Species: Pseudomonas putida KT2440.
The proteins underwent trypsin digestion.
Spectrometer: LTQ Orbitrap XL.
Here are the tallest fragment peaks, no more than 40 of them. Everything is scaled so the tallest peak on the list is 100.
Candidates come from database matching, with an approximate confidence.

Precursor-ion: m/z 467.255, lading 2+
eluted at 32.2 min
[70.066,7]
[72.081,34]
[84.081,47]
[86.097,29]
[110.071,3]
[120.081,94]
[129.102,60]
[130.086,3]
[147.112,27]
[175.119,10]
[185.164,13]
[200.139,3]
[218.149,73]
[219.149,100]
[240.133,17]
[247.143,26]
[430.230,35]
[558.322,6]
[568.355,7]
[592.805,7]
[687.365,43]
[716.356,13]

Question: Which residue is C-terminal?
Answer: Lysine, symbol K.

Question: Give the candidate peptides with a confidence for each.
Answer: FVEKPDAK, probability 99%

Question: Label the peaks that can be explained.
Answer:
m/z 147.112: y(1)+
m/z 218.149: y(2)+
m/z 430.230: y(4)+
m/z 558.322: y(5)+
m/z 687.365: y(6)+
m/z 247.143: b(2)+
m/z 716.356: b(6)+
m/z 129.102: y(1)-H2O+
m/z 130.086: y(1)-NH3+
m/z 200.139: y(2)-H2O+
m/z 219.149: a(2)+
m/z 70.066: imm(P)
m/z 72.081: imm(V)
m/z 84.081: imm(K-NH3)
m/z 120.081: imm(F)